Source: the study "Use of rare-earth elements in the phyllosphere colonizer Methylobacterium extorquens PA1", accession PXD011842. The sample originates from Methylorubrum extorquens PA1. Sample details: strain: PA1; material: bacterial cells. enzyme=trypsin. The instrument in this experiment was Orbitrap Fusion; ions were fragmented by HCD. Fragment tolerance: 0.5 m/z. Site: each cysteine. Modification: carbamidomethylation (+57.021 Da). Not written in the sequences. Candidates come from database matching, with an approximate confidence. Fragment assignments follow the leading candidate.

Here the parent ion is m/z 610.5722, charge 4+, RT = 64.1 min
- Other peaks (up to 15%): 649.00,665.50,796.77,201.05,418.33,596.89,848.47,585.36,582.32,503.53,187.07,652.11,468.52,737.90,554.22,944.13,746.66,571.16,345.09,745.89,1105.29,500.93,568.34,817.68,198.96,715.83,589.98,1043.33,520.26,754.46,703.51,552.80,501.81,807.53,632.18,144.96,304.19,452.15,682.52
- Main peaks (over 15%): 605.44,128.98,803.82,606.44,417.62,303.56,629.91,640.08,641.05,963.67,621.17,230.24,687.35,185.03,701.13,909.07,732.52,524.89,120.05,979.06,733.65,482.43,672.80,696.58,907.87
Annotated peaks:
605.44	y4
303.56	y4++
417.62	y6++
524.89	y8++
703.51	y11++
807.53	y13++
1043.33	y18++
582.32	b11++
640.08	b12++
696.58	b13++
745.89	b14++
803.82	b15++
120.05	immonium F
606.44	y4 M+1
Sequence: KLLEAAAEAHEDLVDTKPFWR (confidence 99%)
Modifications: none
Intensity explained: 34%
Bonds covered: 9 of 20
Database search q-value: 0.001
Measured neutral mass: 2438.260 Da
Residues whose order the peaks leave open: K1-L3, E4-E8, A9-H10, T16-K17, P18-R21